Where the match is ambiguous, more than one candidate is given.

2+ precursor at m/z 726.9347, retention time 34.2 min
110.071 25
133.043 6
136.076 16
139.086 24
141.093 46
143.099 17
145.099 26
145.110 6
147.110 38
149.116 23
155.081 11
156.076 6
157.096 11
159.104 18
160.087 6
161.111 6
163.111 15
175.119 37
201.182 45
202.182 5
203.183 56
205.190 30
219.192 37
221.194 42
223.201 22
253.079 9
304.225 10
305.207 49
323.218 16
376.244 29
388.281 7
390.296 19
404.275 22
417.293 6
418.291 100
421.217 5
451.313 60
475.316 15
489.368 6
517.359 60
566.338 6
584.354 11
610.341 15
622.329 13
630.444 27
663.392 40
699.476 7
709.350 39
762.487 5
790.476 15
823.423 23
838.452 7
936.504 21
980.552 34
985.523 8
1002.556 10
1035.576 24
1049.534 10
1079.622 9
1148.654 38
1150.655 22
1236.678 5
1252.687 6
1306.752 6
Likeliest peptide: [iTRAQ8plex]-IVIC[Carbamidomethyl]PDK[iTRAQ8plex] [secure]
Chemical formula: C51[13C]14H113N15[15N]2O17S
Error: -5.7 ppm
Bond coverage: 6 of 6
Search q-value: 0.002
Observed mass: 1451.855 Da
Specificity: one end was not made by the enzyme
Marked peaks: 133.043 = immonium C(cam); 390.296 = a1; 418.291 = b1; 451.313 = y1; 489.368 = a2; 517.359 = b2; 566.338 = y2; 630.444 = b3; 663.392 = y3; 790.476 = b4; 823.423 = y4; 936.504 = y5; 1002.556 = b6; 1035.576 = y6

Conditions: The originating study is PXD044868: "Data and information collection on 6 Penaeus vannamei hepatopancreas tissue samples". Sample: Penaeus vannamei. Sample conditions: material: hepatopancreas; treatment: white spot syndrome virus infection; time: 12 h post infection. The proteins had been digested by trypsin. Tandem mass spectra were obtained on Q Exactive HF.